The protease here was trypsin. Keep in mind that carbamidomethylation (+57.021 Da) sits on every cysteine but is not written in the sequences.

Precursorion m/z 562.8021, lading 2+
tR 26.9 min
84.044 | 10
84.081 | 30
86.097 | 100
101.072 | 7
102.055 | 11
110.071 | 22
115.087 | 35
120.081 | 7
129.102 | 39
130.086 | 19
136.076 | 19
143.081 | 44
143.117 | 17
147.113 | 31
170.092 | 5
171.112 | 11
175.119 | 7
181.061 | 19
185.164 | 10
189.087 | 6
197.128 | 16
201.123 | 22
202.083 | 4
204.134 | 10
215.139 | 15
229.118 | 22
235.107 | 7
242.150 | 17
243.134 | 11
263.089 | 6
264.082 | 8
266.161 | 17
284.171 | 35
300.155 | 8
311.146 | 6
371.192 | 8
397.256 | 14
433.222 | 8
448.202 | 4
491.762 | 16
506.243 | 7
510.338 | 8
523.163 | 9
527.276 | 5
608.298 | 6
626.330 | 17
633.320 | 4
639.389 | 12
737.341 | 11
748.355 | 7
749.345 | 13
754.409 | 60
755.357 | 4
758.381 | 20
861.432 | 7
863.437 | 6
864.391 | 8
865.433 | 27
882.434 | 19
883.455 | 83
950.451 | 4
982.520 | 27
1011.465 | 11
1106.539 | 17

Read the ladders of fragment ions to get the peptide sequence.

With m/z 562.8021 and charge 2+, the precursor has a neutral mass of 1123.590 Da.

The y ladder begins at 19.018 (water plus a proton) and is read from the C-terminus:
y1 147.113: +128.095 = K
y2 284.171: +137.058 = H
y3 397.256: +113.085 = L/I
y4 510.338: +113.082 = L/I
y5 639.389: +129.051 = E
y6 754.409: +115.020 = D
y7 883.455: +129.046 = E
y8 982.520: +99.065 = V
Beyond the last y ion, up to the whole peptide (MH+): 142.08 = possibly A + A

b series from the N-terminal end, starting value H+ (1.007):
b2 143.081: +142.074 = possibly A + A
b3 242.150: +99.069 = V
b4 371.192: +129.042 = E

These steps get as far as <142.074>VEDELLHK, leaving the gaps open. Each L may be isoleucine.

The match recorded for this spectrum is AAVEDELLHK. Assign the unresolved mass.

AA accounts for the 142.074 gap (calc. 142.074).
Its calculated mass is 1123.587 Da, and the precursor gives 1123.590.

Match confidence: high
Fragment matches: y1 147.113; y2 284.171; y3 397.256; y4 510.338; y5 639.389; y6 754.409; y7 883.455; y8 982.520; y8²⁺ 491.762; y9²⁺ 527.276; b2 143.081; b3 242.150; b4 371.192; y1-H2O 129.102; y1-NH3 130.086; y2-H2O 266.161; y7-H2O 865.433; y7-H2O²⁺ 433.222; a2 115.087; internal AV-CO 143.117; internal AV 171.112; internal VE-CO 201.123; internal EL-CO 215.139; internal VE 229.118; internal EL 243.134; internal AVE 300.155; immonium E-H2O 84.044; immonium K-NH3 84.081; immonium L/I 86.097; immonium E 102.055; immonium H 110.071